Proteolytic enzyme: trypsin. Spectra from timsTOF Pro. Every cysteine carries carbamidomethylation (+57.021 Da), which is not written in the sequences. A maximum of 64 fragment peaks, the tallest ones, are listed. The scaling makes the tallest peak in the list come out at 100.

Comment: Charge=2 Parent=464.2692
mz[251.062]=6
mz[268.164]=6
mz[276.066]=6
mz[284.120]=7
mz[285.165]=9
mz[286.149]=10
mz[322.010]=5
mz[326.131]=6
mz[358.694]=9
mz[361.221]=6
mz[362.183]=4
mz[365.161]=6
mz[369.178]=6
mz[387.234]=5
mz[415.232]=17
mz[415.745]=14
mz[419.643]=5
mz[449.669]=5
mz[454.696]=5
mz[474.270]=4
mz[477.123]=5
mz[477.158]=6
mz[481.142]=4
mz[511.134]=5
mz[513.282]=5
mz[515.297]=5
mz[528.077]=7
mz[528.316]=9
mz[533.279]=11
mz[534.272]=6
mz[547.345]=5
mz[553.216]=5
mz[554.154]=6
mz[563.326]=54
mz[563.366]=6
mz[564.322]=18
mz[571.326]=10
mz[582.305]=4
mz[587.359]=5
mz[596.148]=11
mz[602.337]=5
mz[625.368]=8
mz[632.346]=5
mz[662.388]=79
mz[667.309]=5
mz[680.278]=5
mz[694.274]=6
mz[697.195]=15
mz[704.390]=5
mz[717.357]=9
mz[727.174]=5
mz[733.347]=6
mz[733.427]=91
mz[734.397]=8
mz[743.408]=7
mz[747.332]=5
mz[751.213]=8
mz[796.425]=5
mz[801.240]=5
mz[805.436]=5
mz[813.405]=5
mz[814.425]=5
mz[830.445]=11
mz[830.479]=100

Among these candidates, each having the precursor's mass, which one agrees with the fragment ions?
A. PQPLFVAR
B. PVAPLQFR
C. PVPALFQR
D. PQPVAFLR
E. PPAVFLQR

E = PPAVFLQR. Tally of matched b and y ions: 2 for A, 4 for B, 4 for C, 2 for D and 6 for E.

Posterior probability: 99%
Peak identities:
268.164: int PAV
285.165: y2-H2O
286.149: y2-NH3
415.232: int PAVF
415.745: y7++
528.316: int PAVFL
563.326: y4
625.368: b6
662.388: y5
733.427: y6
830.479: y7